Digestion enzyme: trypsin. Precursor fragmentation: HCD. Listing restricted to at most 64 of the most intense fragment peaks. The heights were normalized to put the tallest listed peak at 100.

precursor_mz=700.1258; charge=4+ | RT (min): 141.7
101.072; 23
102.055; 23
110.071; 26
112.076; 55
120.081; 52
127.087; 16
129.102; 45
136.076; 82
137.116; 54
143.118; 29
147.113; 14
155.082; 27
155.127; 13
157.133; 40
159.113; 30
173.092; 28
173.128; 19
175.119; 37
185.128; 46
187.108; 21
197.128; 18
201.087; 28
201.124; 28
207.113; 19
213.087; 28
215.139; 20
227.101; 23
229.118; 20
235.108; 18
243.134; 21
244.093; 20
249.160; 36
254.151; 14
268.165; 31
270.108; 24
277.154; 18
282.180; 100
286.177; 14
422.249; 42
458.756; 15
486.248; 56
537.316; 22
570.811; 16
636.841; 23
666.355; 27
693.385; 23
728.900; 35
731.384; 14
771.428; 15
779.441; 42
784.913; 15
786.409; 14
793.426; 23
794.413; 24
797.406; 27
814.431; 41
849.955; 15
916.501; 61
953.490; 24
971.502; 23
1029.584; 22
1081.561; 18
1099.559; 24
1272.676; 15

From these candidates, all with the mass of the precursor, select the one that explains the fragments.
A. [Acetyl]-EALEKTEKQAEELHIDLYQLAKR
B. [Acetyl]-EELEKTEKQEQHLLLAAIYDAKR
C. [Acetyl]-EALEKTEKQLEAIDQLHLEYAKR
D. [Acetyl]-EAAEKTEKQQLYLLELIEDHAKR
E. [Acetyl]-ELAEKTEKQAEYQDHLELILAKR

Answer: C

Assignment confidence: 95%
Explained peaks: imm(Q) (101.072), imm(E) (102.055), imm(H) (110.071), imm(Y) (136.076), y1+ (175.119), y7++ (458.756), b8++ (486.248), y4+ (537.316), y9-NH3++ (570.811), y10++ (636.841), y5+ (666.355), y11++ (693.385), y12++ (728.900), y6+ (779.441), y13-NH3++ (784.913), y13++ (793.426), y14++ (849.955), y7+ (916.501), b8-H2O+ (953.490), b8+ (971.502), y8+ (1029.584), b9-H2O+ (1081.561), b9+ (1099.559), y10+ (1272.676)